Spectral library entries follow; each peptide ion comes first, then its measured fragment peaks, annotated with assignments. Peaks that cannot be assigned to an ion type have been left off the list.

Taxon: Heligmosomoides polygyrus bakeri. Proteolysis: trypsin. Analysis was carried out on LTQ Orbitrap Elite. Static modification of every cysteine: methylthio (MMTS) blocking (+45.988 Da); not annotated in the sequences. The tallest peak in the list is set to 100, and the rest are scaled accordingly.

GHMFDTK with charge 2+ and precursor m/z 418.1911
peak_mz:110.070 relInt:11 annotation:imm H
peak_mz:120.080 relInt:12 annotation:imm F
peak_mz:147.112 relInt:35 annotation:y(1)
peak_mz:167.093 relInt:32 annotation:a(2)
peak_mz:195.087 relInt:100 annotation:b(2)
peak_mz:248.160 relInt:98 annotation:y(2)
peak_mz:326.128 relInt:34 annotation:b(3)
peak_mz:363.188 relInt:10 annotation:y(3)
peak_mz:389.681 relInt:13 annotation:y(6)^2
peak_mz:510.256 relInt:14 annotation:y(4)
peak_mz:531.202 relInt:11 annotation:internal HMFD
peak_mz:588.224 relInt:41 annotation:b(5)
peak_mz:641.297 relInt:51 annotation:y(5)
Match confidence: confident

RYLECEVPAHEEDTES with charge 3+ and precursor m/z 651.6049
peak_mz:102.054 relInt:31 annotation:imm E
peak_mz:106.049 relInt:29 annotation:y(1)
peak_mz:110.071 relInt:18 annotation:imm H
peak_mz:136.075 relInt:9 annotation:imm Y
peak_mz:217.079 relInt:26 annotation:y(2)-H2O
peak_mz:235.091 relInt:7 annotation:y(2)
peak_mz:562.297 relInt:17 annotation:b(4)
peak_mz:622.782 relInt:18 annotation:b(10)^2
peak_mz:687.303 relInt:28 annotation:b(11)^2
peak_mz:711.292 relInt:24 annotation:b(5)
peak_mz:809.338 relInt:90 annotation:b(13)^2
peak_mz:840.337 relInt:100 annotation:b(6)
peak_mz:850.857 relInt:59 annotation:b(14)-H2O^2
peak_mz:859.862 relInt:45 annotation:b(14)^2
peak_mz:939.407 relInt:57 annotation:b(7)
peak_mz:1014.410 relInt:17 annotation:y(9)
Match confidence: confident